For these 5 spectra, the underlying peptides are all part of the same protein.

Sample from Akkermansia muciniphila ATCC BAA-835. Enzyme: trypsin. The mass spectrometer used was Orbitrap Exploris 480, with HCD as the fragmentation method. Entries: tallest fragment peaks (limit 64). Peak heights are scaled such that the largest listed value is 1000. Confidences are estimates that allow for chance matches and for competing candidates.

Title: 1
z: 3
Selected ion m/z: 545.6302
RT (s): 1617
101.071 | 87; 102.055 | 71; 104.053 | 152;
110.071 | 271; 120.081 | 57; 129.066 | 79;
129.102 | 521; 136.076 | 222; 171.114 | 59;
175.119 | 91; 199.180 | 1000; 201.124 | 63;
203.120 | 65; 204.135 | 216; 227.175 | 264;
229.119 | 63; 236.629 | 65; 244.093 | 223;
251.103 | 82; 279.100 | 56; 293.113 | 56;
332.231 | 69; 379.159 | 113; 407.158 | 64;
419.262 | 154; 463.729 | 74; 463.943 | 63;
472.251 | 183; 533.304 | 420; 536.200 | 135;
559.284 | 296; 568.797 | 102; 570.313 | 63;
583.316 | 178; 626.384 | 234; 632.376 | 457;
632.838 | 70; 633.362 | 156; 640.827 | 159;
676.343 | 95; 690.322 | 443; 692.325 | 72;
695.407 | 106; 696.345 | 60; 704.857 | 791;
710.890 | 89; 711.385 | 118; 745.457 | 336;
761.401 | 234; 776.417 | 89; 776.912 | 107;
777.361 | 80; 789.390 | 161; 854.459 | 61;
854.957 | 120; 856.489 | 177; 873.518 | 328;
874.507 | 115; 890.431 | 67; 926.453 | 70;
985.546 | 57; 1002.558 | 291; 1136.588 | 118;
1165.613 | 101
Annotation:
mz,ion
204.14,y2 +GK
332.23,y3 +K
419.26,y4 +S
533.30,y5 +N
632.38,y6 +V
745.46,y7 +L
873.52,y8 +Q
1002.56,y9 +E
1165.61,y10 +Y
583.32,y10++
640.83,y11++ +D
676.34,y12++ +A
704.86,y13++ +G
761.40,y14++ +L
227.18,b2 +LL
890.43,b8
129.10,y1-H2O
856.49,y8-NH3
985.55,y9-NH3
696.35,y13-NH3++
199.18,a2
129.07,int. GA
171.11,int. LG
244.09,int. GAD
251.10,int. DY-CO
279.10,int. DY
293.11,int. YE
407.16,int. GADY
536.20,int. DYEQ
101.07,imm. Q
102.06,imm. E
136.08,imm. Y
Match: LLGADYEQLVNSKGK 99%
Probably co-isolated: KDLIGVMGVKPIHVMSPAER, charge 4, m/z 545.05; its peaks: y1 175.12, y4 472.25, y5 559.28, b6 626.38, y6 690.32, y7 789.39, y8 926.45, y10 1136.59

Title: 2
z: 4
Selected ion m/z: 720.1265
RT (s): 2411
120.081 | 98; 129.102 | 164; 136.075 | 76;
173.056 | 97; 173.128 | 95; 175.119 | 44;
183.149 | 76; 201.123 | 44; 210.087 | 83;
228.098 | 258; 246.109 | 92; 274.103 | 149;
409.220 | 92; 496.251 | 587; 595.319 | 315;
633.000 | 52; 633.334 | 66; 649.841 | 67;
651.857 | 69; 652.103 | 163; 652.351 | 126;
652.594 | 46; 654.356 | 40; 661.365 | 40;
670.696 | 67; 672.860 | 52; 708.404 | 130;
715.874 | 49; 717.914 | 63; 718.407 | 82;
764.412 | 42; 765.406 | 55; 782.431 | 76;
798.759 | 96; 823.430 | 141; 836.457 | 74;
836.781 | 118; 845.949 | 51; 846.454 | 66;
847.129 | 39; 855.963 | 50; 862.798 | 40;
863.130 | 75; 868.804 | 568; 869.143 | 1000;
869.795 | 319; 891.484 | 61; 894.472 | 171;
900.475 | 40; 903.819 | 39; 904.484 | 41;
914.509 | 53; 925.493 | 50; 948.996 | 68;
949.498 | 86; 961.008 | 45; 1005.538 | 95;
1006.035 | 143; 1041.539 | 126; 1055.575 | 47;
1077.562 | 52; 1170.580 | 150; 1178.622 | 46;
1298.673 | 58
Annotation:
mz,ion
175.12,y1 +R
409.22,y3 +YA
496.25,y4 +S
595.32,y5 +V
708.40,y6 +L
823.43,y7 +D
894.47,y8 +A
1041.54,y9 +F
1170.58,y10 +E
1298.67,y11 +K
649.84,y11++
764.41,y13++ +TK
845.95,y14++ +Y
798.76,y20+++
868.80,y22+++ +PL
173.06,b2 +DG
274.10,b3 +T
246.11,a3
715.87,precursor-NH3++++
654.36,int. PLTARD
120.08,imm. F
136.08,imm. Y
846.45,y14++ isotope
869.14,y22+++ isotope
Match: DGTPLTARDLFYTKKEFADLVSYAR 99%

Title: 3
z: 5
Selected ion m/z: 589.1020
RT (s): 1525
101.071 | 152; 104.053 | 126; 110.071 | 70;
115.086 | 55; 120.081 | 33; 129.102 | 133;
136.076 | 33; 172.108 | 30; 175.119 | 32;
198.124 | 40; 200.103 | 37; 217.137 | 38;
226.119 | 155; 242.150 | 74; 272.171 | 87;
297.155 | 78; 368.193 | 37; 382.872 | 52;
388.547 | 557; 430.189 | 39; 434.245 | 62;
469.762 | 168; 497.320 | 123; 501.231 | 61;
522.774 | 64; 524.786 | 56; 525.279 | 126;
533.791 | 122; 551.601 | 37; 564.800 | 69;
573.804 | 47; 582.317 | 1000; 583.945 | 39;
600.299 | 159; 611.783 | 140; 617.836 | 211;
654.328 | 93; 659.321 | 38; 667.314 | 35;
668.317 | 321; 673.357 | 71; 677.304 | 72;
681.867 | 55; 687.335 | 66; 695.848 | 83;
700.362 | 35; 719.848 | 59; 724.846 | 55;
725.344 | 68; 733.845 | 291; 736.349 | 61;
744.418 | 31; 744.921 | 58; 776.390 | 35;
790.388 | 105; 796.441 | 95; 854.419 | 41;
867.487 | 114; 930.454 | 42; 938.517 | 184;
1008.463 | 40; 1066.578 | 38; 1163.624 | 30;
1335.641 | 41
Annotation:
mz,ion
175.12,y1 +R
272.17,y2 +P
497.32,y4 +PK
796.44,y7 +QGN
867.49,y8 +A
434.25,y8++
938.52,y9 +A
469.76,y9++
1066.58,y10 +Q
533.79,y10++
1163.62,y11 +P
582.32,y11++
388.55,y11+++
617.84,y12++ +A
681.87,y13++ +Q
430.19,b4
501.23,b5 +A
600.30,b6 +V
687.34,b7 +S
930.45,b9 +KD
611.78,b11++ +YE
1335.64,b12 +I
733.85,b13++ +M
790.39,b14++ +L
854.42,b15++ +Q
525.28,y10-NH3++
573.80,y11-NH3++
673.36,y13-NH3++
659.32,b12-H2O++
724.85,b13-H2O++
172.11,int. QA-CO
198.12,int. PQ-CO
200.10,int. QA
226.12,int. PQ
242.15,int. LQ
297.16,int. QAP
368.19,int. APQA
101.07,imm. Q
104.05,imm. M
136.08,imm. Y
725.34,b13-H2O++ isotope
Match: DGKEAVSKDYEIMLQAPQAAQGNPKPR 99%

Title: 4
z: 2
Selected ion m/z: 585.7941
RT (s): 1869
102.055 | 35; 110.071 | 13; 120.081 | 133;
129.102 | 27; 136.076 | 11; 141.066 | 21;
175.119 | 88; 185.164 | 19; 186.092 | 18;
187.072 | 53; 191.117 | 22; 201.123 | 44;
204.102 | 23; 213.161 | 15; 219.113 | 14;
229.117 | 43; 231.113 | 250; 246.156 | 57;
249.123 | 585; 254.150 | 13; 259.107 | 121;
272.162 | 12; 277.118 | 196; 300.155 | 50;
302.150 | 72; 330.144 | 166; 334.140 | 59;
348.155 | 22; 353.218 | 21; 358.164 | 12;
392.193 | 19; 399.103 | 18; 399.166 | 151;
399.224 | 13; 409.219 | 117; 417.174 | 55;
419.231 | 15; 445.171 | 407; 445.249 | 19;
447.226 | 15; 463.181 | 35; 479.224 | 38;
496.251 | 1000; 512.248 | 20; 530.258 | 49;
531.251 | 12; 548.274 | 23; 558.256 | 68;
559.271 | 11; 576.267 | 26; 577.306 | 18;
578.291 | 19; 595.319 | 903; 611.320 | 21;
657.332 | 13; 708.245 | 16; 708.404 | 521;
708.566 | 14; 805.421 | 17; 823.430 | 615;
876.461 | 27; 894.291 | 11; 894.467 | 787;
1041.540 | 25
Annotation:
mz,ion
175.12,y1 +R
246.16,y2 +A
409.22,y3 +Y
496.25,y4 +S
595.32,y5 +V
708.40,y6 +L
823.43,y7 +D
894.47,y8 +A
1041.54,y9 +F
277.12,b2 +EF
348.16,b3 +A
463.18,b4 +D
576.27,b5 +L
392.19,y3-NH3
479.22,y4-NH3
577.31,y5-H2O
578.29,y5-NH3
805.42,y7-H2O
876.46,y8-H2O
259.11,b2-H2O
330.14,b3-H2O
445.17,b4-H2O
558.26,b5-H2O
102.06,a1
249.12,a2
548.27,a5
185.16,int. LV-CO
187.07,int. AD
191.12,int. FA-CO
201.12,int. DL-CO
213.16,int. LV
219.11,int. FA
229.12,int. DL
300.16,int. ADL
334.14,int. FAD
399.22,int. ADLV
447.23,int. FADL
120.08,imm. F
136.08,imm. Y
Match: EFADLVSYAR 99%

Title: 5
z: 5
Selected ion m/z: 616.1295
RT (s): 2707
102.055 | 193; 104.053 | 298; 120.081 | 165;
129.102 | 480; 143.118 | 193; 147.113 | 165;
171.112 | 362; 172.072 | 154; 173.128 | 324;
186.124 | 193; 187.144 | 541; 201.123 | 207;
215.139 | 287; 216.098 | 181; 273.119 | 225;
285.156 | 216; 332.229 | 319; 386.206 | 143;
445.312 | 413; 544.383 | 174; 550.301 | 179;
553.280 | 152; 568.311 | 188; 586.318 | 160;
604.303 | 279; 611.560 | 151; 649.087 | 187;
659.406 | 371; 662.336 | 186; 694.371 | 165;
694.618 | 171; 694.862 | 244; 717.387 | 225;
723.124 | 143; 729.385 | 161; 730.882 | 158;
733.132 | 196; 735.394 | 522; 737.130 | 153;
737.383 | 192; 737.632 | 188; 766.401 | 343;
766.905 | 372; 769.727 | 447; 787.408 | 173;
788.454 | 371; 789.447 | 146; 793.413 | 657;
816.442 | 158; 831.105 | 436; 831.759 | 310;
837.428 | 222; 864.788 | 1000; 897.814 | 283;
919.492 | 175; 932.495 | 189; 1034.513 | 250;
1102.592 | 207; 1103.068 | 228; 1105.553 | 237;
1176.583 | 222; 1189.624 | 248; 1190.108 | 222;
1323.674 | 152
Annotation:
mz,ion
147.11,y1 +K
332.23,y3 +GK
445.31,y4 +L
544.38,y5 +V
659.41,y6 +D
788.45,y7 +E
919.49,y8 +M
1034.51,y9 +D
1105.55,y10 +A
553.28,y10++
1176.58,y11 +A
1323.67,y12 +F
662.34,y12++
932.50,y17++
1102.59,y20++ +PDK
735.39,y20+++
769.73,y21+++ +C
1189.62,y22++ +A
793.41,y22+++
831.11,y23+++ +I
864.79,y24+++ +T
897.81,y25+++ +V
171.11,b2 +LG
285.16,b3 +N
386.21,b4 +T
586.32,b6 +VT
129.10,y1-H2O
568.31,b6-H2O
143.12,a2
172.07,int. GN
173.13,int. TV-CO
186.12,int. GK
187.14,int. TI-CO
201.12,int. TV
215.14,int. TI
216.10,int. NT
273.12,int. GNT
102.06,imm. E
104.05,imm. M
120.08,imm. F
Match: LGNTVTIACPDKELGKLFAADMEDVLGKK 99%

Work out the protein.
Beta-hexosaminidase Amuc_2136 (Amuc_2136, B2UPR7).

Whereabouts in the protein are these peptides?
LLGADYEQLVNSKGK (53-67), DGKEAVSKDYEIMLQAPQAAQGNPKPR (86-112), LGNTVTIACPDKELGKLFAADMEDVLGKK (129-157), DGTPLTARDLFYTKKEFADLVSYAR (305-329), EFADLVSYAR (320-329).

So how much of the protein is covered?
13% coverage, from 96 of 756 residues.